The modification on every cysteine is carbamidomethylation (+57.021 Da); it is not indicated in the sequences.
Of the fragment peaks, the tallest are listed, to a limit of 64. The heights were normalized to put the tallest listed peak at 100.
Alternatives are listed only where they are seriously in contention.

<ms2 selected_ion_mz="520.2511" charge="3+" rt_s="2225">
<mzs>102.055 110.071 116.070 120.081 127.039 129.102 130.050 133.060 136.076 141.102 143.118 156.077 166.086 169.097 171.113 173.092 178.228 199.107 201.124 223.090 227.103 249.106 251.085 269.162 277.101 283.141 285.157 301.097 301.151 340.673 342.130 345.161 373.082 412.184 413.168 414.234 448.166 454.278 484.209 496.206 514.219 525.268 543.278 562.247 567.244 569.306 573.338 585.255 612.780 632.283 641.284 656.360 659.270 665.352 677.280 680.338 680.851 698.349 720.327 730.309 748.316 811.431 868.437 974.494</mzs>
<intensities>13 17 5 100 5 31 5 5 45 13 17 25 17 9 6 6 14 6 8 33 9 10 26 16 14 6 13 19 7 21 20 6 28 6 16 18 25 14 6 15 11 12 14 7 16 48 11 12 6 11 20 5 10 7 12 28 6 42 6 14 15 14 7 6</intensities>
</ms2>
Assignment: APEDATYLEDGKIH (prob. 99%)
Mods: none; Monoisotopic mass: 1557.7311 Da; Precursor error: +0.2 ppm; Share of listed intensity explained: 47%; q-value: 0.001
Assigned peaks: y(5) at 569.306; Imm-Y at 136.076; y(6) at 698.349; y(6)-18 at 680.338; y(1) at 156.077; y(6)-18^2 at 340.673; int(PED) at 342.130; int(DGKI) at 414.234; Imm-H at 110.071; b(4) at 413.168; b(6)-18 at 567.244; y(2) at 269.162; b(7) at 748.316; y(7) at 811.431; y(4) at 454.278; b(7)-18 at 730.309; Imm-E at 102.055; a(2) at 141.102; y(5)^2 at 285.157; b(6) at 585.255; int(PEDATY) at 677.280; int(PEDAT) at 514.219; b(2) at 169.097; int(DGK) at 301.151; y(8) at 974.494; b(5) at 484.209; a(7) at 720.327

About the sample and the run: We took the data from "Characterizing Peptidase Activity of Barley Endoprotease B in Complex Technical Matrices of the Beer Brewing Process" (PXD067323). The study's record names Hordeum vulgare subsp. vulgare and Komagataella phaffii. Barley, malt, wort and beer extracts buffer-exchanged (10 kDa), incubated with r-HvEPB or water (42 °C, 24 h), heat-inactivated; <10 kDa peptidome permeate collected, dried; LC-MS/MS on Orbitrap Fusion Lumos. Which protease was used? None; the peptides were measured undigested. Note that the data were acquired on Orbitrap Fusion Lumos with HCD fragmentation.